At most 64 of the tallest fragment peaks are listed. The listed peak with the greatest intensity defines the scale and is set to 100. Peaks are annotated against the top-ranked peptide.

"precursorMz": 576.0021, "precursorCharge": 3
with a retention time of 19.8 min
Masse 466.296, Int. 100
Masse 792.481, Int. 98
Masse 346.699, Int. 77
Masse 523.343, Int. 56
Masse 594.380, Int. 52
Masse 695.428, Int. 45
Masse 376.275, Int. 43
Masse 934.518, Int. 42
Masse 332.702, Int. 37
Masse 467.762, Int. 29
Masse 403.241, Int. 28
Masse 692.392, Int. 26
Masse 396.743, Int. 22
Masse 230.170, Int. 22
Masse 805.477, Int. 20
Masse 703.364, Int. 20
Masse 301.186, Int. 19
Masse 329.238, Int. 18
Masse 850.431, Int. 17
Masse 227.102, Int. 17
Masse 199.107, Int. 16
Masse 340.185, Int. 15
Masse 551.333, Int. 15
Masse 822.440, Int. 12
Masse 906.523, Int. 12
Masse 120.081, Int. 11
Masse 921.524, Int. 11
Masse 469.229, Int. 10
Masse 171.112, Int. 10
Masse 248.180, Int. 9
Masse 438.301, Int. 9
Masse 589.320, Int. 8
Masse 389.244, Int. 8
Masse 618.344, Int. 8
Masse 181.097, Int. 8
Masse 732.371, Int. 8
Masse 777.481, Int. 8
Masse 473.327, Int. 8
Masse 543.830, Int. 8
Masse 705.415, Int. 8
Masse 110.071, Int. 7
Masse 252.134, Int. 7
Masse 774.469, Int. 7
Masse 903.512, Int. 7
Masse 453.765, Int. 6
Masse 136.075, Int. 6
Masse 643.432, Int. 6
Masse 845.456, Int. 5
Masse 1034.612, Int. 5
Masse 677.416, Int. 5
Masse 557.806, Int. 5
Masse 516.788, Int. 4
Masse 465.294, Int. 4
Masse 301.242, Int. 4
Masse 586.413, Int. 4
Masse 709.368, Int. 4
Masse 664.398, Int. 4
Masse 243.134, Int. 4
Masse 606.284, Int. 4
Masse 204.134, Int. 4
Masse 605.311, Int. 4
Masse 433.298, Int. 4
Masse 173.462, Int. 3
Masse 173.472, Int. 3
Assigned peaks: 376.275 y(1)+; 523.343 y(2)+; 594.380 y(3)+; 695.428 y(4)+; 792.481 y(5)+; 396.743 y(5)++; 921.524 y(6)+; 1034.612 y(7)+; 329.238 b(1)+; 466.296 b(2)+; 692.392 b(4)+; 346.699 b(4)++; 805.477 b(5)+; 403.241 b(5)++; 934.518 b(6)+; 467.762 b(6)++; 677.416 y(4)-H2O+; 774.469 y(5)-H2O+; 903.512 y(6)-H2O+; 557.806 b(8)-H2O++; 301.242 a(1)+; 438.301 a(2)+; 664.398 a(4)+; 777.481 a(5)+; 906.523 a(6)+; 171.112 internal PT-CO; 181.097 internal PT-H2O; 199.107 internal PT; 227.102 internal PE; 243.134 internal EL; 340.185 internal PEL; 469.229 internal PELE; 110.071 Imm-H; 120.081 Imm-F; 230.170 cleaved tag
Candidate peptides:
- (tmt)-VHPELEPTAFK(tmt) (very high)
Modified residues: a TMT 6/10/11-plex tag on the N-terminus and a TMT 6/10/11-plex tag on K11
Molecular formula: C75[13C]8H130N16[15N]2O21
Share of listed intensity explained: 77%
Bond coverage: 9 of 10
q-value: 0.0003
Protein: Protein Zds1 C-terminal domain-containing protein (CTHT_0043270, G0SAS0)
Location: 231-241
Measured neutral mass: 1724.984 Da
Stretches of unproven order: P3-E4

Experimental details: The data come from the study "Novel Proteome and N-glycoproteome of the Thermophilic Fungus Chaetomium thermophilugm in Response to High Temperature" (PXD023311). Material from Thermochaetoides thermophila was analysed. Recorded for this sample: strain: CGMCC 3.17990; material: mycelium; medium: CCM medium; time: 3 days growth; temperature: 30, 50 and 55 °C mixed in one TMT set; fraction: 1. Proteins were subjected to digestion with trypsin. Instrument: Q Exactive Plus; fragmentation: HCD.